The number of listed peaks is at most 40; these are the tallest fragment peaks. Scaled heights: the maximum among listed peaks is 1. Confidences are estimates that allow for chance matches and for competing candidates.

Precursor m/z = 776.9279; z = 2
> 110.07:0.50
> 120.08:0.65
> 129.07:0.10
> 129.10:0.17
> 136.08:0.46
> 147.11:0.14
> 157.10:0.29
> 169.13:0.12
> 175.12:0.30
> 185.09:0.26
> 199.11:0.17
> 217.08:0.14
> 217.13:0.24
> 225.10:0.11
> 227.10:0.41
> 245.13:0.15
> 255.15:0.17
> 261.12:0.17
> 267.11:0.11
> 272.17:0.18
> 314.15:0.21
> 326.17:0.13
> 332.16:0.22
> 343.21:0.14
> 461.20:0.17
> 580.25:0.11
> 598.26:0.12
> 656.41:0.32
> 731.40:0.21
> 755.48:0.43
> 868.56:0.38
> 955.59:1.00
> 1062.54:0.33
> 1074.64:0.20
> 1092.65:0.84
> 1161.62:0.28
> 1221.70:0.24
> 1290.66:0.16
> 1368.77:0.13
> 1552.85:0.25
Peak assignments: 175.12 y1 | 272.17 y2 | 343.21 y3 | 656.41 y6 | 755.48 y7 | 868.56 y8 | 955.59 y9 | 1092.65 y10 | 1221.70 y11 | 1368.77 y12 | 185.09 b2 | 332.16 b3 | 461.20 b4 | 598.26 b5 | 255.15 y2-17 | 1074.64 y10-18 | 314.15 b3-18 | 580.25 b5-18 | 157.10 a2 | 1552.85 precursor | 217.13 internal PF-28 | 225.10 internal HS | 245.13 internal PF | 267.11 internal EH | 110.07 H immonium | 120.08 F immonium
Proposed peptide: SPFEHSIVSILAPR
Est. probability: 0.99
Other candidates: none found
Formula: C71H113N19O20; Calculated mass: 1551.8409 Da; Bonds covered: 10 of 13; Neutral mass: 1551.841 Da; Order not fixed by the main ion series: S1-P2, S9-L11

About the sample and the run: Organisms in this study: Spodoptera frugiperda and Trichoplusia ni. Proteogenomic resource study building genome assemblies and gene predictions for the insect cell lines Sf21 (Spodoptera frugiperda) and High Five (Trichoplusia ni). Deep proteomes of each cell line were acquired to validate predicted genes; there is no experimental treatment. Sample conditions: strain: Sf21; material: cells; extract: tryptic peptides, high pH reversed-phase prefractionated; method: MaxQuant Andromeda peak list, HCD FTMS. Protease: trypsin. Where isotope peaks gave a fragment's charge, it was converted to its singly charged m/z.